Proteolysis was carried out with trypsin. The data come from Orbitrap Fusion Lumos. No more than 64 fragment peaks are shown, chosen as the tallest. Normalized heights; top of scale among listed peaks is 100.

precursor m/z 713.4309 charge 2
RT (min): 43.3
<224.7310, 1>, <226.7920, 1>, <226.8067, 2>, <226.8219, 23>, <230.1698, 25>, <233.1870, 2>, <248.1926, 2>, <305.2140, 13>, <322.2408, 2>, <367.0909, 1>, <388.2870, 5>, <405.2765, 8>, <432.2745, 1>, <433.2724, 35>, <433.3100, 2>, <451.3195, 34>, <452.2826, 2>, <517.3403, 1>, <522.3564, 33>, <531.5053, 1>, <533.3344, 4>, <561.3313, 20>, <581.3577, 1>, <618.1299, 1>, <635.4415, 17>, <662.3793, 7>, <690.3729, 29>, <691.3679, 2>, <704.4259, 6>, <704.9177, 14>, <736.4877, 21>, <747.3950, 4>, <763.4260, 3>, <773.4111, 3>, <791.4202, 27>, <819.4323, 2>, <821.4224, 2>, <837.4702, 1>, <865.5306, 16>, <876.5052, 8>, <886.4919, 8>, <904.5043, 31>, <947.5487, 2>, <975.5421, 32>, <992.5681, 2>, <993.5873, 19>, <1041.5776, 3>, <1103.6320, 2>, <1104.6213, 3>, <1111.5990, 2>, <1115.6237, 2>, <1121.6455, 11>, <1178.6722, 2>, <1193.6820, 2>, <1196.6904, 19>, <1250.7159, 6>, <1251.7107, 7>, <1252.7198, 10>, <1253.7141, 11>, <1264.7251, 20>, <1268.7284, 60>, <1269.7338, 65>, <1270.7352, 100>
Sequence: (tmtpro)-QQETLAK(tmtpro) 0.99
Molecular formula: C50[13C]14H110N12[15N]4O19 | Monoisotopic mass: 1424.8484 Da | Mass error: -0.8 ppm | Share of listed intensity explained: 49% | Bond coverage: 6 of 6 | Neutral mass: 1424.847 Da
Identified fragments:
m/z 451.3195: y1
m/z 522.3564: y2
m/z 635.4415: y3
m/z 736.4877: y4
m/z 865.5306: y5
m/z 993.5873: y6
m/z 433.2724: b1
m/z 561.3313: b2
m/z 690.3729: b3
m/z 791.4202: b4
m/z 904.5043: b5
m/z 975.5421: b6
m/z 433.3100: y1-H2O
m/z 773.4111: b4-H2O
m/z 886.4919: b5-H2O
m/z 405.2765: a1
m/z 533.3344: a2
m/z 662.3793: a3
m/z 763.4260: a4
m/z 876.5052: a5
m/z 947.5487: a6
m/z 704.4259: precursor-H2O(2+)
m/z 704.9177: precursor-NH3(2+)
m/z 305.2140: whole tag